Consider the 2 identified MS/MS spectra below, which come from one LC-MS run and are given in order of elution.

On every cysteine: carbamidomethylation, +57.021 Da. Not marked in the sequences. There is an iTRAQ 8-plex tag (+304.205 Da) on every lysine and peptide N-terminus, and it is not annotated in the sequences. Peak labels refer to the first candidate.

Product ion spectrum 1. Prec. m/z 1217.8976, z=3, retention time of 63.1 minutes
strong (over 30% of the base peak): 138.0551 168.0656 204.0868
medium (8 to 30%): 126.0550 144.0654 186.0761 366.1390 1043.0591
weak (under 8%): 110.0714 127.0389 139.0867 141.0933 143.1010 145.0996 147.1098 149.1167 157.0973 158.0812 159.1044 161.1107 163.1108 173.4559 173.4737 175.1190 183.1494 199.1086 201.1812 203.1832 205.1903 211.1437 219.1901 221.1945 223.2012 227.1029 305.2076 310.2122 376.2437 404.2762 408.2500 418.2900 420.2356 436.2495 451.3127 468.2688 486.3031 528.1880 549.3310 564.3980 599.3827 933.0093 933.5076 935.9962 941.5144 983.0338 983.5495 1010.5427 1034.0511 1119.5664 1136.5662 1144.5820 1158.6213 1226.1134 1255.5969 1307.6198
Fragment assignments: y1 175.1190; y4 486.3031; y5 599.3827; b1 436.2495; b2 549.3310; b8-NH3 1119.5664; ox HexNAc fragment 138.0551; ox HexNAc fragment 144.0654; ox HexNAc-2H2O 168.0656; ox HexNAc-H2O 186.0761; ox HexNAc 204.0868; ox HexHexNAc 366.1390; ox Hex2HexNAc 528.1880; Y0^2 941.5144; Y1^2 1043.0591; Y2^2 1144.5820; internal-LP-CO 183.1494; internal-LP 211.1437; tag ion 305.2076
Possible identities:
- MIENGSLSFLPTLR with an N-glycan of about 1769 Da, composition not settled, taking the precursor as the M+1 isotope peak (confidence 0.90)
Precursor neutral mass: 3650.671 Da

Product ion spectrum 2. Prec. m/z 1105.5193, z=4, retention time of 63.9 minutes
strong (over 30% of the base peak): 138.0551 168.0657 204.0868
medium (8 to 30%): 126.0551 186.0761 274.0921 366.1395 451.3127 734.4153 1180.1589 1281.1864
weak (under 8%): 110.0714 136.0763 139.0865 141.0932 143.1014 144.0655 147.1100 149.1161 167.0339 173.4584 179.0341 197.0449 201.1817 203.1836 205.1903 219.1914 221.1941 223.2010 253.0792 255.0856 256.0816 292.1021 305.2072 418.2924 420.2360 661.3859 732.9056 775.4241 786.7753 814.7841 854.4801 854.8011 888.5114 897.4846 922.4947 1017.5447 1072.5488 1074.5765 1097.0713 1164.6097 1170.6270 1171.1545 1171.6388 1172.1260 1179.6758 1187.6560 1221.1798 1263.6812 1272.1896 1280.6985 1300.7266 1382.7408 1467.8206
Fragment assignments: y1 451.3127; b1 420.2360; b3 661.3859; b4 775.4241; b5 888.5114; b6 1017.5447; b7 1074.5765; b8 1187.6560; b9 1300.7266; b13^2 897.4846; b8-NH3 1170.6270; ox HexNAc fragment 138.0551; ox HexNAc fragment 144.0655; ox HexNAc-2H2O 168.0657; ox HexNAc-H2O 186.0761; ox HexNAc 204.0868; ox HexHexNAc 366.1395; Y0^3 786.7753; Y1^3 854.4801; Y0^2 1179.6758; Y1^2 1281.1864; Y2^2 1382.7408; imm H 110.0714
Possible identities:
- DLQNLEGILHQVENK with an N-glycan of about 2061 Da, composition not settled (confidence 0.90)
Precursor neutral mass: 4418.048 Da

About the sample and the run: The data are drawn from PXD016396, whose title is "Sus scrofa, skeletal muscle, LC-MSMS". The sample comes from Sus scrofa domesticus. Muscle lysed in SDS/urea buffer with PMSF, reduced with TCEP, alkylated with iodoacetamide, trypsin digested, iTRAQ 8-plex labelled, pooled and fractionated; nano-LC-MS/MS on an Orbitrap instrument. Sample conditions: run type: fraction series; strain: Duroc x Landrace x Large White crossbred; material: longissimus dorsi skeletal muscle; multiplexed diets: control (1.31% lysine), lysine deficiency (0.83% lysine), lysine rescue, pooled reference; fraction: 12. The proteins were cleaved with trypsin. Tandem mass spectra were obtained on Orbitrap Fusion by means of HCD fragmentation.